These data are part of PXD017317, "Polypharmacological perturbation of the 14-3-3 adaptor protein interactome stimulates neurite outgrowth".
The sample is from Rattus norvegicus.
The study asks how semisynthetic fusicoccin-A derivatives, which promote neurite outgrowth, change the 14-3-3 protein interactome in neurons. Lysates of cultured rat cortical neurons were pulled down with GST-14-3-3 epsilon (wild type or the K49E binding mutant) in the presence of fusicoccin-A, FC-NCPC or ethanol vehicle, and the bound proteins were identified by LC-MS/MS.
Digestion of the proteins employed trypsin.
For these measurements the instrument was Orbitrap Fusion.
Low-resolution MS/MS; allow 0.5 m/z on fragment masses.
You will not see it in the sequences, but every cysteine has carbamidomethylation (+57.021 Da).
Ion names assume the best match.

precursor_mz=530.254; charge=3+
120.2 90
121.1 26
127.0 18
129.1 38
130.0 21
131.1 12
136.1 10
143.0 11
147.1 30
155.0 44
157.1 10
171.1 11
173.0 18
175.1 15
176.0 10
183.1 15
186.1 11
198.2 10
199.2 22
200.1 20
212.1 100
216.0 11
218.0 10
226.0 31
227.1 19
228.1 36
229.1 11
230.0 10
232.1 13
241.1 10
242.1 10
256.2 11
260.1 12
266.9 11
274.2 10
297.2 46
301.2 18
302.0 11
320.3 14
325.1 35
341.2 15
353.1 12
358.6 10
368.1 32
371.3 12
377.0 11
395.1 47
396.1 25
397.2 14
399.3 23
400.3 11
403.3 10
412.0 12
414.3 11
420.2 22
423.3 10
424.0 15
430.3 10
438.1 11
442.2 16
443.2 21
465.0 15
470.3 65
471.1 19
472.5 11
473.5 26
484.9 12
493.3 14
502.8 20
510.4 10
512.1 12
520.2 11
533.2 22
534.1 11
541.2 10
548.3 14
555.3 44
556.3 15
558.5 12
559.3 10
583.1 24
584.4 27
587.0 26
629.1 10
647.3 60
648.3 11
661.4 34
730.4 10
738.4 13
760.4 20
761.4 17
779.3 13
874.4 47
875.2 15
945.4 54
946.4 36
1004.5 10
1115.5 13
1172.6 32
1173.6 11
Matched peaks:
175.1,y1 +R
232.1,y2 +G
395.1,y3 +Y
198.2,y3^2
647.3,y5 +DH
760.4,y6 +L
874.4,y7 +N
945.4,y8 +A
1115.5,y10 +GL
558.5,y10^2
1172.6,y11 +G
587.0,y11^2
173.0,b2 +DG
157.1,y1-H2O
155.0,b2-H2O
120.2,imm. F
136.1,imm. Y
648.3,y5+i
875.2,y7+i
946.4,y8+i
1173.6,y11+i
Proposed peptides:
- DGFPGGLANLDHYGR | 0.99
PTMs: none; Explained intensity: 29%; Neutral mass: 1587.740 Da; Order taken from the database: D1-G2, F3-P4, G6-L7, D11-H12